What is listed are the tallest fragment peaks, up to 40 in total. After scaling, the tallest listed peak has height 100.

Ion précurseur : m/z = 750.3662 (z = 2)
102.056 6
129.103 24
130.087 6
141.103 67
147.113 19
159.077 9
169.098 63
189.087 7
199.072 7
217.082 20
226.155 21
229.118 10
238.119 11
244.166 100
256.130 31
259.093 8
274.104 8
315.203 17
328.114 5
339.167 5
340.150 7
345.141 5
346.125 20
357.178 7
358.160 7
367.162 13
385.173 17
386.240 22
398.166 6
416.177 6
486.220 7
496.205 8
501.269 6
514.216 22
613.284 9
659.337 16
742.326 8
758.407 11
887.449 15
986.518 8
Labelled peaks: y1 (147.113); y2 (244.166); y3 (315.203); y4 (386.240); y5 (501.269); y7 (659.337); y8 (758.407); y9 (887.449); y10 (986.518); b2 (169.098); b3 (256.130); b4 (385.173); b5 (514.216); b6 (613.284); b7 (742.326); y1-H2O (129.103); y1-NH3 (130.087); y2-H2O (226.155); b3-H2O (238.119); b4-H2O (367.162); b5-H2O (496.205); a2 (141.103); a4 (357.178); a5 (486.220); int. AS (159.077); int. SE-CO (189.087); int. SE-H2O (199.072); int. SE (217.082); int. EV (229.118); int. EE (259.093); int. SAD (274.104); int. SEE-H2O (328.114); int. EEV-H2O (340.150); int. SADA (345.141); int. SEE (346.125); int. EEV (358.160); imm(E) (102.056)
Putative peptide: PASEEVEVSADAAPK
Conf.: near certain
Modified residues: none | Monoisotopic mass: 1498.7151 Da | Precursor error: +1.8 ppm | Bonds covered: 12 of 14 | Species: Neurospora crassa | Observed mass: 1498.718 Da

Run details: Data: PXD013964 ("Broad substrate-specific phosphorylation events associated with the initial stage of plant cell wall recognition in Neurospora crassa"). The sample was taken from Neurospora crassa. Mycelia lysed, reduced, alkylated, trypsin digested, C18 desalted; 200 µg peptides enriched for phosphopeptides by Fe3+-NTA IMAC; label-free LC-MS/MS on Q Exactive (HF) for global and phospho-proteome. Experimental condition: strain: FGSC 2489; genotype: wild type; medium: Vogel's salts, pre-grown on 2% sucrose; treatment: D-galacturonic acid + L-rhamnose; dose: 1 mM each; time: 2 minute; extract: IMAC phosphopeptide enrichment. Proteins were proteolysed with trypsin.